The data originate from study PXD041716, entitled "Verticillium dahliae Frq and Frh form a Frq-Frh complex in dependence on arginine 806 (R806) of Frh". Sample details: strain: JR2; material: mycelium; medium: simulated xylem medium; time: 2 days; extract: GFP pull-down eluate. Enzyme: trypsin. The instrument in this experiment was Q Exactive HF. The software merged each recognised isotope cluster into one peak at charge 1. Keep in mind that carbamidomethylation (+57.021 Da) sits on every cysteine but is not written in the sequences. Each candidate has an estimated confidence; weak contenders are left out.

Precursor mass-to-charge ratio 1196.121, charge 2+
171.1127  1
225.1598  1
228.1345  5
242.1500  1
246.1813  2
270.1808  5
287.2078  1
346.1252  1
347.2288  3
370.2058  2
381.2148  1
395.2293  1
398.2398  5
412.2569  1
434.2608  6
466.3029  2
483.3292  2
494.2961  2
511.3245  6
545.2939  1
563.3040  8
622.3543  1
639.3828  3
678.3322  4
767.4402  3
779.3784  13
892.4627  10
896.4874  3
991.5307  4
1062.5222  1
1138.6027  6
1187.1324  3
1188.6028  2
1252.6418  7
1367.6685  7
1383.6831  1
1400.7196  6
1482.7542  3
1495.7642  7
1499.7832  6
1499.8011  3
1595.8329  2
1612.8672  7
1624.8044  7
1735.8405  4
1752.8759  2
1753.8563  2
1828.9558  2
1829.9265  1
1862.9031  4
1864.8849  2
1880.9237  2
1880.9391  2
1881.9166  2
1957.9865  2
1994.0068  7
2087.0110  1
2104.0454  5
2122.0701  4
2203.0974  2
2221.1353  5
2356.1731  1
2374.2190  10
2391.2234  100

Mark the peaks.
y2 (246.1813) | y3 (347.2288) | y4 (434.2608) | y5 (563.3040) | y6 (678.3322) | y7 (779.3784) | y8 (892.4627) | y9 (991.5307) | y10 (1138.6027) | y11 (1252.6418) | y12 (1367.6685) | y13 (1495.7642) | y14 (1624.8044) | y15 (1752.8759) | y16 (1880.9237) | y17 (1994.0068) | y18 (2122.0701) | y19 (2221.1353) | b2 (171.1127) | b3 (270.1808) | b4 (398.2398) | b5 (511.3245) | b6 (639.3828) | b7 (767.4402) | b8 (896.4874) | b12 (1400.7196) | b13 (1499.7832) | b14 (1612.8672) | b16 (1828.9558) | b17 (1957.9865) | y5-H2O (545.2939) | y15-NH3 (1735.8405) | y16-H2O (1862.9031) | y18-H2O (2104.0454) | b4-NH3 (381.2148) | b5-NH3 (494.2961) | b6-NH3 (622.3543) | b12-NH3 (1383.6831) | b13-NH3 (1482.7542) | b14-NH3 (1595.8329) | a5 (483.3292) | int VQ (228.1345) | int QL (242.1500) | int TDE (346.1252) | int QLQ (370.2058) | y16 13C (1881.9166)

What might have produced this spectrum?
GLVQLQQEKDNFVITDESTVK [0.99]

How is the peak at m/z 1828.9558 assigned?
Ion b16 is the peak at m/z 1828.9558: the first 16 residues (GLVQLQQEKDNFVITD), charge 1+.

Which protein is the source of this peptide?
ATP-dependent RNA helicase DOB1 (BJF96_g3877, A0AA44WN79), residues 646 to 666 (other genes whose proteins hold it: 1).

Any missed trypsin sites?
1, namely after K9.

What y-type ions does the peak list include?
y2, y3, y4, y5, y6, y7, y8, y9, y10, y11, y12, y13, y14, y15, y16, y17, y18 and y19.